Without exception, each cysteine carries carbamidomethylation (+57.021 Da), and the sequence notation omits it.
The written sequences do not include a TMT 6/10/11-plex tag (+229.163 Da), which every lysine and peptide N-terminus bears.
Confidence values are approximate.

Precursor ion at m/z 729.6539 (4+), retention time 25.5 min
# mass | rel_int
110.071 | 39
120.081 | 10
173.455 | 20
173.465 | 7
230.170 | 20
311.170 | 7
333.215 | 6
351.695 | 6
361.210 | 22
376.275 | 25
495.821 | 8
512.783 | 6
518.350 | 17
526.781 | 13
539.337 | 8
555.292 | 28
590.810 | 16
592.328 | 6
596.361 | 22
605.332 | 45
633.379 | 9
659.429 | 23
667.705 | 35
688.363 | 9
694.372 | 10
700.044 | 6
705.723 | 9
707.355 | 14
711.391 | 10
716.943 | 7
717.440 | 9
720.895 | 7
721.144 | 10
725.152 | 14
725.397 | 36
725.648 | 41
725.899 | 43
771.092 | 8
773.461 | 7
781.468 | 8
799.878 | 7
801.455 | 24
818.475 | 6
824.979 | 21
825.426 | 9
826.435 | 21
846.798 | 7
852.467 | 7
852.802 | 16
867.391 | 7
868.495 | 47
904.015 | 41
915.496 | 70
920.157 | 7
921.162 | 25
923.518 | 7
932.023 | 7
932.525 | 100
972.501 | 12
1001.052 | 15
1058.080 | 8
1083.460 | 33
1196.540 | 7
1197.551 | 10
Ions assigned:
y1 +K	376.275
y3 +AA	518.350
y4 +D	633.379
y5^2 +K	495.821
y8^2 +TLL	659.429
y9^2 +D	716.943
y10^2 +E	781.468
y11^2 +S	824.979
y12^2 +S	868.495
y13^2 +A	904.015
y14^2 +G	932.525
y15^2 +H	1001.052
y15^3	667.705
y16^2 +N	1058.080
y16^3	705.723
y18^3 +PV	771.092
y20^3 +PF	852.467
b1 +M	361.210
b3 +PF	605.332
b5 +PV	801.455
b6 +N	915.496
b7^2 +H	526.781
b8^2 +G	555.292
b9^2 +A	590.810
b13^2	799.878
y14-H2O^2	923.518
a1	333.215
a5	773.461
parent-H2O^4	725.152
parent-NH3^4	725.397
int. PVN	311.170
imm(H)	110.071
imm(F)	120.081
cleaved tag	230.170
y9^2 iso1	717.440
parent-NH3^4 iso1	725.648
parent-NH3^4 iso2	725.899
y20^3 iso1	852.802
Interpretation: MPFPVNHGASSEDTLLKDAAK
Estimated confidence: 0.99
Lower-ranked matches: nothing close
Theoretical neutral mass: 2914.5831 Da | Error: +1.2 ppm | Protein match: Ubiquitin carboxyl-terminal hydrolase isozyme L1 (UCHL1, P09936) | Position in protein: 179-199 | Taxon: Homo sapiens

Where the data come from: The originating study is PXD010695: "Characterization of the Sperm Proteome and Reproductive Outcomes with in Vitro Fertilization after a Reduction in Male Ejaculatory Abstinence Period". The sample is from Homo sapiens. Sample conditions: material: sperm from semen; clinical group: normal. The sample was digested using trypsin. The fragmentation method was HCD, and the measurements were made on Orbitrap Fusion.